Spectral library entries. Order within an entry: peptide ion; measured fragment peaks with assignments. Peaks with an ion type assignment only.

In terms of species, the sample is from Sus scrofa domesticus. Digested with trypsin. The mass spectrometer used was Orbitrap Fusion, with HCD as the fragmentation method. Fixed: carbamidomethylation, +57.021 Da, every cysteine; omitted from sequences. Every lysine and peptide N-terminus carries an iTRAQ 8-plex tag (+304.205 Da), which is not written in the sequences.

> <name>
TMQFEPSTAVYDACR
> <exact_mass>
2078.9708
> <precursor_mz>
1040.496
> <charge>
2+
No.|Product m/z|relative abundance|Annotation
1|406.187|999|y3
2|1139.515|826|y10
3|175.119|457|y1
4|665.356|444|b3
5|406.255|395|b1
6|941.465|378|b5
7|1415.622|205|y12
8|537.296|202|b2
9|812.418|178|b4
10|1674.737|178|y14
11|1268.560|159|y11
12|136.076|158|immonium Y
13|684.269|143|y5
14|637.362|122|a3
15|318.122|121|y2-17
16|509.304|108|a2
17|1543.661|107|y13
18|783.350|97|y6
19|955.431|93|y8
20|521.216|92|y4
21|1526.672|86|y13-17
22|504.192|86|y4-17
23|519.288|85|b2-18
24|357.175|83|internal PSTA
25|158.093|77|y1-17
26|923.466|76|b5-18
27|1250.550|66|y11-18
28|647.340|65|b3-18
29|112.087|65|immonium R-17
30|350.137|63|internal YDA
31|924.441|61|b5-17
32|854.390|58|y7
Confidence: 0.99

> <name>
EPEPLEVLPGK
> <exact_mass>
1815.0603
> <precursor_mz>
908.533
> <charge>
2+
No.|Product m/z|relative abundance|Annotation
1|434.250|999|b1
2|605.388|770|y3
3|718.472|159|y4
4|451.314|147|y1
5|660.352|141|b3
6|340.187|130|internal EPL
7|439.255|122|internal PLEV
8|1382.816|101|y10
9|406.256|101|a1
10|1156.720|93|y8
11|999.525|88|b6
12|1098.593|86|b7
13|665.351|68|internal PEPLEV
14|566.284|63|internal PEPLE
15|1211.684|61|b8
16|227.103|56|internal PE
17|817.542|49|y5
18|183.149|48|internal PL-28
19|211.144|45|internal PL
20|508.343|38|y2
21|632.365|29|a3
22|946.601|28|y6
23|870.490|28|b5
24|531.308|25|b2
25|324.156|21|internal PEP
26|199.108|19|internal PE-28
27|587.379|16|y3-18
28|899.514|14|parent-18^2+
Confidence: 0.99

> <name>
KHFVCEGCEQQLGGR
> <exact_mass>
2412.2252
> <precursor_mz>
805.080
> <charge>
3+
No.|Product m/z|relative abundance|Annotation
1|437.785|999|b2^2+
2|1293.531|631|y11
3|369.254|628|b1^2+
4|511.319|540|b3^2+
5|1004.458|505|y9
6|1392.583|416|y12
7|658.364|362|y6
8|1133.500|303|y10
9|560.854|297|b4^2+
10|110.071|293|immonium H
11|175.119|274|y1
12|289.162|271|y3
13|737.506|269|b1
14|1539.663|265|y13
15|402.247|190|y4
16|787.401|190|y7
17|705.385|164|b6^2+
18|1676.745|162|y14
19|799.412|132|parent-17^3+
20|257.140|126|y5-17^2+
21|641.348|124|y6-17
22|947.440|122|y8
23|530.307|108|y5
24|1276.511|94|y11-17
Confidence: 0.99

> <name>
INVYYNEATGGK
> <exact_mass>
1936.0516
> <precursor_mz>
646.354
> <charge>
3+
No.|Product m/z|relative abundance|Annotation
1|136.076|999|immonium Y
2|631.404|796|b3
3|532.335|639|b2
4|794.467|561|b4
5|565.357|469|y3
6|666.405|327|y4
7|418.292|320|b1
8|508.336|280|y2
9|451.314|199|y1
10|603.410|168|a3
11|957.530|159|b5
12|244.093|152|internal NE
13|278.114|125|internal YN
14|737.443|124|y5
15|226.083|99|internal NE-18
16|1071.572|91|b6
17|766.472|87|a4
18|407.157|60|internal YNE
19|299.139|56|internal YY-28
20|216.098|49|internal TGG
21|390.297|46|a1
22|173.092|46|internal AT
23|504.345|38|a2
24|441.177|36|internal YYN
25|315.130|35|internal NEA
26|929.536|35|a5
27|719.432|34|y5-18
28|1200.615|34|b7
29|327.131|30|internal YY
30|570.219|26|internal YYNE
31|155.082|22|internal AT-18
32|614.381|22|b3-17
33|777.448|21|b4-17
34|866.487|21|y6
35|297.119|20|internal NEA-18
36|333.706|19|y4^2+
37|360.219|18|y5-18^2+
Confidence: 0.99

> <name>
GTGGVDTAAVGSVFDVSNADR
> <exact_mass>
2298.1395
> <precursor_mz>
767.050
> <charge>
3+
No.|Product m/z|relative abundance|Annotation
1|923.418|999|y8
2|1034.536|929|b9
3|661.327|849|y6
4|175.119|834|y1
5|791.414|773|b6
6|1166.544|763|y11
7|577.320|695|b4
8|676.390|575|b5
9|874.453|566|b7-18
10|963.501|514|b8
11|776.343|379|y7
12|892.464|377|b7
13|562.258|341|y5
14|226.119|266|internal TAA-18
15|1109.524|255|y10
16|1022.495|203|y9
17|157.097|158|internal GV
18|520.294|157|b3
19|945.487|156|b8-18
20|475.225|148|y4
21|1259.659|146|b12-18
22|1265.609|135|y12
23|463.274|120|b2
24|263.103|117|internal FD
25|171.112|114|internal AV
26|1148.522|113|y11-18
27|361.181|101|y3
28|273.119|101|y2-17
29|143.117|98|internal AV-28
30|290.146|98|y2
31|362.169|96|internal VFD
32|458.202|95|y4-17
33|244.129|95|internal TAA
34|158.092|93|y1-17
35|129.102|90|internal GV-28
Confidence: 0.99

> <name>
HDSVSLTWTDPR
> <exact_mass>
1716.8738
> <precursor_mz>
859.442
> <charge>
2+
No.|Product m/z|relative abundance|Annotation
1|272.172|999|y2
2|175.119|157|y1
3|557.294|91|b2
4|255.145|75|y2-17
5|442.267|65|b1
6|414.272|39|a1
7|1446.714|36|b10
8|644.327|35|b3
9|254.162|31|y2-18
10|812.415|28|b5-18
11|743.395|27|b4
12|830.426|24|b5
13|1026.549|23|b7-18
14|1161.589|23|y10
15|158.093|17|y1-17
16|715.400|17|a4
17|943.508|16|b6
18|626.312|16|b3-18
19|1276.621|16|y11
20|925.504|15|b6-18
21|110.071|14|immonium H
22|725.387|13|b4-18
23|1044.559|13|b7
Confidence: 0.99